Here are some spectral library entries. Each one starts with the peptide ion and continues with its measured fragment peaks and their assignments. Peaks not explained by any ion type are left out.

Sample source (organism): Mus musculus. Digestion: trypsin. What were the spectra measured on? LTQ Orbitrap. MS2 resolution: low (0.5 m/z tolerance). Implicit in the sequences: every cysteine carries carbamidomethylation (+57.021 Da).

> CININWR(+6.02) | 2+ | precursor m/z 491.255
- [246.13 405] (a2)
- [274.04 197] (b2)
- [367.43 58] (y2)
- [388.18 93] (b3)
- [473.40 265] (a4)
- [481.57 624] (y3)
- [482.40 999] (prec-H2O^2)
- [501.34 41] (b4)
- [594.56 92] (y4)
- [615.35 28] (b5)
- [691.50 24] (y5-NH3)
- [708.44 867] (y5)
- [801.41 27] (b6)
Confidence: near certain, 98%

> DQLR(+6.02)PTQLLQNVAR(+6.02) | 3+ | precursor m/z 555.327
- [252.18 68] (y2)
- [351.26 38] (y3)
- [423.17 124] (b7^2)
- [465.39 203] (y4)
- [466.38 33] (y4 isotope)
- [479.68 346] (b8^2)
- [519.39 138] (b4)
- [536.32 999] (b9^2)
- [593.44 648] (y5)
- [594.49 30] (y5 isotope)
- [600.56 216] (b10^2)
- [654.48 138] (y11^2)
- [706.86 190] (b12^2)
- [710.77 329] (y12^2)
- [742.51 124] (b13^2)
- [819.59 62] (y7)
- [958.49 121] (b8)
Confidence: near certain, 99%

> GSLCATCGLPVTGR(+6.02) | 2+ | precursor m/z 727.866
- [339.30 83] (y3)
- [535.41 999] (y5)
- [536.59 27] (y5 isotope)
- [572.34 41] (b6-H2O)
- [590.27 41] (b6)
- [599.32 62] (y11^2)
- [648.37 54] (y6)
- [705.33 215] (y7)
- [719.02 333] (prec-H2O^2)
- [732.25 29] (b7-H2O)
- [750.27 34] (b7)
- [865.42 146] (y8)
- [866.45 18] (y8 isotope)
- [902.30 524] (b9-H2O)
- [903.35 16] (b9-H2O isotope)
- [920.41 288] (b9)
- [921.58 16] (b9 isotope)
- [966.53 116] (y9)
- [1037.50 79] (y10)
- [1116.45 109] (b11)
- [1117.50 17] (b11 isotope)
- [1197.63 21] (y11)
- [1199.53 19] (b12-H2O)
Confidence: near certain, 99%